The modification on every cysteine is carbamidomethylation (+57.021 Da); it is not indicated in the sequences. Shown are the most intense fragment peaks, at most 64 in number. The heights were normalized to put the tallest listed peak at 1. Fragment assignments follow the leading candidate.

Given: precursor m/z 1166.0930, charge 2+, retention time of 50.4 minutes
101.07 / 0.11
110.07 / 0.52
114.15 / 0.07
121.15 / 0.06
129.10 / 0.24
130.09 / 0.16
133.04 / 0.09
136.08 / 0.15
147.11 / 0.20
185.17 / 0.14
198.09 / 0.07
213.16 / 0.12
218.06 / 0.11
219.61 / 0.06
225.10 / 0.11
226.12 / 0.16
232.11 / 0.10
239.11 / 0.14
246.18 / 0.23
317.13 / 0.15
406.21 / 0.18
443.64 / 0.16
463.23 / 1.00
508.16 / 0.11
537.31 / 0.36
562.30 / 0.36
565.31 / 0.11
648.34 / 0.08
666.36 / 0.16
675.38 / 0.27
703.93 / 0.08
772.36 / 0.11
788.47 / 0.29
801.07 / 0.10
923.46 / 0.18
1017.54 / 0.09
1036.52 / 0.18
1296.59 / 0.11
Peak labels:
| m/z | ion |
|---|---|
| 101.07 | immonium Q |
| 110.07 | immonium H |
| 129.10 | y1-H2O |
| 130.09 | y1-NH3 |
| 133.04 | immonium C(cam) |
| 136.08 | immonium Y |
| 147.11 | y1 |
| 185.17 | a2 |
| 213.16 | b2 |
| 218.06 | int GC |
| 225.10 | int SH |
| 239.11 | int HT |
| 246.18 | y2 |
| 317.13 | int VGC |
| 406.21 | y3 |
| 463.23 | y4 |
| 537.31 | a5 |
| 562.30 | y5 |
| 565.31 | b5 |
| 648.34 | b6-H2O |
| 666.36 | b6 |
| 675.38 | y6 |
| 772.36 | b14^2 |
| 788.47 | y7 |
| 923.46 | b9 |
| 1017.54 | y9 |
Candidate sequences:
#1 LVQSHTAEGLYDNDILVGCVK, probability 0.99
Calculated monoisotopic mass: 2330.1576 Da
Precursor error: +5.9 ppm
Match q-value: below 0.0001
Protein match: DUF5940 domain-containing protein (HMPREF9195_01244, A0AA87TGM3)

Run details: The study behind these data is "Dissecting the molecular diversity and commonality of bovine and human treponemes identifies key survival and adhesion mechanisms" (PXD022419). Recorded for this sample: material: cell pellet. Digestion of the proteins employed trypsin. Instrument for these spectra: Q Exactive.